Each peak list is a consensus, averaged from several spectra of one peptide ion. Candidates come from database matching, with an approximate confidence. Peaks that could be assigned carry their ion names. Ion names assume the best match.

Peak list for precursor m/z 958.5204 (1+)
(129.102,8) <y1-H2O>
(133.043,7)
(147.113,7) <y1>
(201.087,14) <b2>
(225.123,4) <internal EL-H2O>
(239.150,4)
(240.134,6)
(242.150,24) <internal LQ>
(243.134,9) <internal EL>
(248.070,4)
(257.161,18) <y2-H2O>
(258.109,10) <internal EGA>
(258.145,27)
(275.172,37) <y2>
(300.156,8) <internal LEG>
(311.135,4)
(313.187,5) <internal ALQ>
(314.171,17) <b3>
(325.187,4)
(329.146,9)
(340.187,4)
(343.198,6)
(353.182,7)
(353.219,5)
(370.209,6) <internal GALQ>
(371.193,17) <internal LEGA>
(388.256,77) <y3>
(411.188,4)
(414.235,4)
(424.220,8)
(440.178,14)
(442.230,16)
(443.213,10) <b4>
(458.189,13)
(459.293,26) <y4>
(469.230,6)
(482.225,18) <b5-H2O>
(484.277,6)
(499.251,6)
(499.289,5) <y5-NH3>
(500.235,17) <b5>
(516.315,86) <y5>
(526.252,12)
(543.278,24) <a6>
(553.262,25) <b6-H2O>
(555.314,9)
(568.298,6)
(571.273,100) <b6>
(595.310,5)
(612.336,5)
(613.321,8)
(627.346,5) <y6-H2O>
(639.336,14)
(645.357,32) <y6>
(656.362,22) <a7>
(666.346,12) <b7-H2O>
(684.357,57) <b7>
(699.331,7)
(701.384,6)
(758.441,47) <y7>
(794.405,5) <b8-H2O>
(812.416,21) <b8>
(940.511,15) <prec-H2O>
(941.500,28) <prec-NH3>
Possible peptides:
#1 AELEGALQK (0.99)
Elemental formula: C41H71N11O15 | Backbone bonds with an ion: 7 of 8

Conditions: Sample source (organism): Homo sapiens. The fragments were produced by HCD.